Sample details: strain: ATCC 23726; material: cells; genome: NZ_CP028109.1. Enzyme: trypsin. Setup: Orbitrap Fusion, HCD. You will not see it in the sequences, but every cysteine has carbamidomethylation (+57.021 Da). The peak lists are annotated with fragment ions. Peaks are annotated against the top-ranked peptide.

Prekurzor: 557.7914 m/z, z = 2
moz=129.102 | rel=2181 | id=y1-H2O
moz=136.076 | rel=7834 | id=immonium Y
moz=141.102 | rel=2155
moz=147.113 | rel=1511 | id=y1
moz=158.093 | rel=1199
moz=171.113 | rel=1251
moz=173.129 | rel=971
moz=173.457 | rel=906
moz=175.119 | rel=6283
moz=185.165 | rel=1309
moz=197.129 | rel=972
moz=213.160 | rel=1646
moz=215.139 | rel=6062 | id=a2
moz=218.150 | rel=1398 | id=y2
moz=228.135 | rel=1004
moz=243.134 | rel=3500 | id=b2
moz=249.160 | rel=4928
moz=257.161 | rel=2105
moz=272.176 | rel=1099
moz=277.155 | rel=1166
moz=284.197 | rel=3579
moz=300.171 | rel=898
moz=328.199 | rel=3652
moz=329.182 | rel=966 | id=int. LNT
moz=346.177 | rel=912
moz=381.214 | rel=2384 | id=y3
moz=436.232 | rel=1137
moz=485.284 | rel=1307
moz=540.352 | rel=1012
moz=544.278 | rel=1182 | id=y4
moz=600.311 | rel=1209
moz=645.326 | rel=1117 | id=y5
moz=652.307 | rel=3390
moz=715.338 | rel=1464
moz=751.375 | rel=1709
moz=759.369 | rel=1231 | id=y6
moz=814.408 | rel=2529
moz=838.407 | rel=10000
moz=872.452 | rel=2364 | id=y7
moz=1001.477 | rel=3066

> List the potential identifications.
IELNTYYAK
Probability correct: 0.99
Other contenders: none close

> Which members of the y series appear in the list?
y1, y2, y3, y4, y5, y6 and y7.